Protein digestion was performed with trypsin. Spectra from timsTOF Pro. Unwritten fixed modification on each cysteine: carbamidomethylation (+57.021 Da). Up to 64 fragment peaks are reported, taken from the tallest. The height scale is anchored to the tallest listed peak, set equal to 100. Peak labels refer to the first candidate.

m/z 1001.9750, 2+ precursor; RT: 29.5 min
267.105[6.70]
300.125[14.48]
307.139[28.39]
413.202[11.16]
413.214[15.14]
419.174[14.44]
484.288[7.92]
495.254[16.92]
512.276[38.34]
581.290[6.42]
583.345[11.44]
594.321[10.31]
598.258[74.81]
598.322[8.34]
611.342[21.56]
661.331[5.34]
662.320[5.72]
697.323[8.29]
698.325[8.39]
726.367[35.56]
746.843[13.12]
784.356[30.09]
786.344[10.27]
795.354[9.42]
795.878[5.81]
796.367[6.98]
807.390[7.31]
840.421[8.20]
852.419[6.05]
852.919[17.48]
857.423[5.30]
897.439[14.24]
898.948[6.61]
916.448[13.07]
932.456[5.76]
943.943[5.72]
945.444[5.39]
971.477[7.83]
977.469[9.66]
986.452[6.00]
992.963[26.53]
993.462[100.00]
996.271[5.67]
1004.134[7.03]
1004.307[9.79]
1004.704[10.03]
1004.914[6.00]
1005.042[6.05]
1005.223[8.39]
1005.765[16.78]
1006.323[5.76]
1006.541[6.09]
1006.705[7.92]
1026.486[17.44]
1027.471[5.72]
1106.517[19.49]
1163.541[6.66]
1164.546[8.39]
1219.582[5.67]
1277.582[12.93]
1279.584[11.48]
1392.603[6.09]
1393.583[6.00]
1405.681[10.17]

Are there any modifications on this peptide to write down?
No reportable modification.

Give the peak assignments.
y2 +CK: 307.139
y4 +YQ: 598.258
y5 +V: 697.323
y6 +S: 784.356
y7 +I: 897.439
y8 +E: 1026.486
y9 +H: 1163.541
y10 +N: 1277.582
y11 +D: 1392.603
y13 2+ +VV: 795.878
y14 2+ +L: 852.419
y15 2+ +Q: 916.448
b3 +NGQ: 300.125
b4 +L: 413.214
b5 +V: 512.276
b6 +V: 611.342
b7 +D: 726.367
b8 +N: 840.421
b9 +H: 977.469
b10 +E: 1106.517
b11 +I: 1219.582
b13 +SV: 1405.681
b5-NH3: 495.254
b6-NH3: 594.321
a6: 583.345
precursor-H2O 2+: 992.963
precursor-NH3 2+: 993.462
int HE: 267.105
y9 isotope: 1164.546

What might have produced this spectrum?
NGQLVVDNHEISVYQCK
Confidence in the match: 0.99
Runners-up: none